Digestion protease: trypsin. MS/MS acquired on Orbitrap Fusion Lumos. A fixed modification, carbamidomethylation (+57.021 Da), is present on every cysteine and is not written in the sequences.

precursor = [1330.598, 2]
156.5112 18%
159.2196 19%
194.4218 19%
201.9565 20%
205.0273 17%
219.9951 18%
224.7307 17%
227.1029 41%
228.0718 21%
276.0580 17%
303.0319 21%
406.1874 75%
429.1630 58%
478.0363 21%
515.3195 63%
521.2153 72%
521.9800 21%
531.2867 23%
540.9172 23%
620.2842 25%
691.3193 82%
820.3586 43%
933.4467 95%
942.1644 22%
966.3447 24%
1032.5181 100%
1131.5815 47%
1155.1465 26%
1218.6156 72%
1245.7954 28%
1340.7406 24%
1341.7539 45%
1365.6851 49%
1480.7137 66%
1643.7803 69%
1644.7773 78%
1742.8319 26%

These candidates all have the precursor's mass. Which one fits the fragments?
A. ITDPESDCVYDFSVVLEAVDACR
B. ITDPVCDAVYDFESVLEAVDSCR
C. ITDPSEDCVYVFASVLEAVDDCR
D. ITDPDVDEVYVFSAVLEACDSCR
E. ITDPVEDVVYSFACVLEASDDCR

Result: A, ITDPESDCVYDFSVVLEAVDACR.

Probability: 99%
Annotated peaks: y(3) 406.1874, y(4) 521.2153, y(5) 620.2842, y(6) 691.3193, y(7) 820.3586, y(8) 933.4467, y(9) 1032.5181, y(10) 1131.5815, y(11) 1218.6156, y(12) 1365.6851, y(13) 1480.7137, y(14) 1643.7803, y(15) 1742.8319, internal-PE 227.1029, internal-DPES 429.1630, y(14)+i 1644.7773